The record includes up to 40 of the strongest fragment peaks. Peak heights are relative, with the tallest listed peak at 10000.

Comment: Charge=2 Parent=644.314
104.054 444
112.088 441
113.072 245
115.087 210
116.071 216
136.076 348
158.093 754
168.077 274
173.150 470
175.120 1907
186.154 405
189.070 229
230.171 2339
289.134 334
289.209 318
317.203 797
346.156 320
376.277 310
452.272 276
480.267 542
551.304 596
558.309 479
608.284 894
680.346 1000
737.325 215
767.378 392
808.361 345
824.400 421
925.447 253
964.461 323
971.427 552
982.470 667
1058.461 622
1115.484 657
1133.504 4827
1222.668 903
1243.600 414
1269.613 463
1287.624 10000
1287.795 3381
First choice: (tmt)-SYAESGTGMR
Confidence: firm
Lower-ranked matches: -
Cleavages seen: 9 of 9; Protein match: Phosphoribulokinase, plasmid (cfxP, P19924); Order taken from the database: none
Interpreted peaks:
| m/z | ion |
|---|---|
| 104.05 | Imm-M |
| 112.09 | Imm-R-NH3 |
| 136.08 | Imm-Y |
| 158.09 | y1-NH3 |
| 175.12 | y1 |
| 230.17 | tag ion |
| 289.13 | y2-NH3 |
| 289.21 | a1 |
| 317.20 | b1 |
| 346.16 | y3-NH3 |
| 452.27 | a2 |
| 480.27 | b2 |
| 551.30 | b3 |
| 608.28 | y6 |
| 680.35 | b4 |
| 737.33 | y7 |
| 767.38 | b5 |
| 808.36 | y8 |
| 824.40 | b6 |
| 925.45 | b7 |
| 964.46 | b8-H2O |
| 971.43 | y9 |
| 982.47 | b8 |
| 1287.62 | precursor |

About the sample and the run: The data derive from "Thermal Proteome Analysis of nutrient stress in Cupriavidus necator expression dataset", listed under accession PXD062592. Material from Cupriavidus necator H16 was analysed. Sample conditions: strain: H16; material: cells. Proteolysis was carried out with trypsin. For these measurements the instrument was Q Exactive. These are deconvoluted peaks, so an ion of higher charge, the precursor included, can appear at its 1+ m/z.